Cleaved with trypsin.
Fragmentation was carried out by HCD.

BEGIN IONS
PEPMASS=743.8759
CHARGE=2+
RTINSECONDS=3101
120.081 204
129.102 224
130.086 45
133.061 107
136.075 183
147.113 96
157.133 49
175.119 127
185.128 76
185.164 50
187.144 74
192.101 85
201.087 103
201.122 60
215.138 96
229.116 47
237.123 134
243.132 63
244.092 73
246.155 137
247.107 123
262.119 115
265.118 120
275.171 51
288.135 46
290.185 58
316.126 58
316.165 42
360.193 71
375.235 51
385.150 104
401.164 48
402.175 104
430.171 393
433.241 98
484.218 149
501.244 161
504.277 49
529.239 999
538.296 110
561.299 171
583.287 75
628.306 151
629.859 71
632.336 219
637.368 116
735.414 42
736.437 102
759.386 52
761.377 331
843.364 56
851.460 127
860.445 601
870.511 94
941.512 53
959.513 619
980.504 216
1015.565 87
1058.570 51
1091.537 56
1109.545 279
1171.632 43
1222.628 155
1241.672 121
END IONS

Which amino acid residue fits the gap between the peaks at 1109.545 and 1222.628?
The gap amounts to 113.083; the matching residue is leucine or isoleucine (L/I) at residue mass 113.084.

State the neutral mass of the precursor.
By the relation M = (m/z − 1.00728) × 2, M is 1485.737 Da.

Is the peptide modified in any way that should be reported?
Nope.

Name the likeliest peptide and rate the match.
YTIEEDVVYSIR
Match confidence: 99%
Also possible: none

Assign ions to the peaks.
y1 at 175.119, y3 at 375.235, y4 at 538.296, y5 at 637.368, y6 at 736.437, y7 at 851.460, y8 at 980.504, y9 at 1109.545, y10 at 1222.628, b2 at 265.118, y9-H2O at 1091.537, b2-H2O at 247.107, b3-H2O at 360.193, a2 at 237.123, imm Y at 136.075

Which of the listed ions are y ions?
y1, y3, y4, y5, y6, y7, y8, y9 and y10.

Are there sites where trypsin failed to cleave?
Zero.

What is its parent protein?
Dolichyl-diphosphooligosaccharide--protein glycosyltransferase 48 kDa subunit (ddost, A0A2B4SLH7), residues 312 to 323.